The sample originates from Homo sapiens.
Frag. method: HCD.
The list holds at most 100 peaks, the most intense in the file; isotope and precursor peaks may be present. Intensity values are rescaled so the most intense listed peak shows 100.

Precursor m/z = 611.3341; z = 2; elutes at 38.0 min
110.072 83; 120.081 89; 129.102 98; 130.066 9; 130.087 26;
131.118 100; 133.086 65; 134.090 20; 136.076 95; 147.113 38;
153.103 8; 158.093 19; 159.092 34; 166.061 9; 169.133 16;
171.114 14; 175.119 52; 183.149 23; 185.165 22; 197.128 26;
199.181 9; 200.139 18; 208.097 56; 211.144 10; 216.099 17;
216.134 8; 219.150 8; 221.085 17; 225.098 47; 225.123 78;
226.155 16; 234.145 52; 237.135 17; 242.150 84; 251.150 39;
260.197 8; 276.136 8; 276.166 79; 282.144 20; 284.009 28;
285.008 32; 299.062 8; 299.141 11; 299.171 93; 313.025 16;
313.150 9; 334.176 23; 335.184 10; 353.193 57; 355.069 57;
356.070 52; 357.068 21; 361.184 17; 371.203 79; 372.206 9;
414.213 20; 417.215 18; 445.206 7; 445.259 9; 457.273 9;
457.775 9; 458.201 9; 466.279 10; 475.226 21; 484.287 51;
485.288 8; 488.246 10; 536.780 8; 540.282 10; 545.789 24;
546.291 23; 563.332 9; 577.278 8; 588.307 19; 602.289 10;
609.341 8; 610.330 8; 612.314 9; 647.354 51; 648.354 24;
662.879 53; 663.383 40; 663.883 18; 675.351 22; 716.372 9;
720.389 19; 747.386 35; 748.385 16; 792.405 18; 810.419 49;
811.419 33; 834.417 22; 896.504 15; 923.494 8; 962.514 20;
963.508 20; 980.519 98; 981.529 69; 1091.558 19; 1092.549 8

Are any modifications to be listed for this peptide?
Modifications to report: none.

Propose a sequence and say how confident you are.
  LQGLYYLHSK - confident

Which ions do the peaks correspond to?
mz,ion
110.072,imm H
129.102,y1-H2O
130.087,y1-NH3
136.076,imm Y
147.113,y1
216.134,y2-H2O
225.123,b2-NH3
234.145,y2
242.150,b2
282.144,b3-NH3
299.171,b3
334.176,int GLY
353.193,y3-H2O
371.203,y3
372.206,y3 isotope
414.213,int YLH
466.279,y4-H2O
484.287,y4
485.288,y4 isotope
545.789,y9-H2O^2+
546.291,y9-H2O^2+ isotope
577.278,int YYLH
647.354,y5
648.354,y5 isotope
792.405,y6-H2O
810.419,y6
811.419,y6 isotope
923.494,y7
962.514,y8-H2O
980.519,y8
981.529,y8 isotope
1091.558,y9-NH3

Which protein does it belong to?
Mitogen-activated protein kinase kinase kinase kinase 3 (MAP4K3, Q8IVH8), residues 121 to 130.

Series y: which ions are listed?
y1, y2, y3, y4, y5, y6, y7 and y8.

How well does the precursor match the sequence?
Theory gives m/z 611.3350; the error is then -1.4 ppm.

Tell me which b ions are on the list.
b2 and b3.